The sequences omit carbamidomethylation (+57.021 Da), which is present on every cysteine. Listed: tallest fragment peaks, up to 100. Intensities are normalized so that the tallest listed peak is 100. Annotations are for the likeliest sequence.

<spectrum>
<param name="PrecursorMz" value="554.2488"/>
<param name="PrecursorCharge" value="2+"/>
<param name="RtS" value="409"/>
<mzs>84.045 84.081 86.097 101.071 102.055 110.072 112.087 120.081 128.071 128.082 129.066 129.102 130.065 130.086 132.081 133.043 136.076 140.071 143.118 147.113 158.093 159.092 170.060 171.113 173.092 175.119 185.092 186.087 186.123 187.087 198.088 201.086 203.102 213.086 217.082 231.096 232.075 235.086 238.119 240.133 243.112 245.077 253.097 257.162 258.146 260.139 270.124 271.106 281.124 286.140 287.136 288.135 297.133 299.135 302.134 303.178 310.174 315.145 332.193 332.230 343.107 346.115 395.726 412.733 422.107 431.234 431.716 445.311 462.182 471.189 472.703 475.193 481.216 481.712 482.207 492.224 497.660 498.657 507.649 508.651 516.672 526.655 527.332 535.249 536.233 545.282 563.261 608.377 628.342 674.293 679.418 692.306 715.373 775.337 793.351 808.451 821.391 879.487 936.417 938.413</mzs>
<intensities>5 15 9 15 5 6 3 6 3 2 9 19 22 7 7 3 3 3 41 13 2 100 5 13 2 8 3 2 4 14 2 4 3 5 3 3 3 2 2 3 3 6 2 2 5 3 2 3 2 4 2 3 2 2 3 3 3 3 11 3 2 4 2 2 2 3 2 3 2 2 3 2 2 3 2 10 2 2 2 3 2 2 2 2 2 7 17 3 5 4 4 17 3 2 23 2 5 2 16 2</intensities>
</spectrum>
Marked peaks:
* 147.113 = y1
* 332.193 = y3
* 492.224 = y4
* 563.261 = y5
* 692.306 = y6
* 793.351 = y7
* 129.066 = b2
* 315.145 = b3
* 129.102 = y1-H2O
* 130.086 = y1-NH3
* 257.162 = y2-H2O
* 258.146 = y2-NH3
* 475.193 = y4-NH3
* 674.293 = y6-H2O
* 775.337 = y7-H2O
* 481.216 = y8-H2O++
* 297.133 = b3-H2O
* 101.071 = a2
* 302.134 = int TEA
* 84.045 = E-H2O immonium
* 84.081 = K-NH3 immonium
* 102.055 = E immonium
* 133.043 = C(cam) immonium
* 159.092 = W immonium
Best match: GAWTEACGQK, 99%
Mods: only the fixed ones | Monoisotopic mass: 1106.4815 Da | Error: +1.4 ppm | Cleavages seen: 7 of 9 | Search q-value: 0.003 | From protein: Cytosolic 10-formyltetrahydrofolate dehydrogenase (Aldh1l1, Q8R0Y6) | Protein positions: 232-241 | Observed mass: 1106.483 Da | Specificity: one end was not made by the enzyme

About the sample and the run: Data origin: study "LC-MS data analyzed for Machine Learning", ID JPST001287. Sampled organism(s): Mus musculus. Experimental condition: strain: C57BL/6; material: liver; health: healthy adult male; extract: tryptic and Lys-C peptides. Enzyme: trypsin. Source instrument: Q Exactive.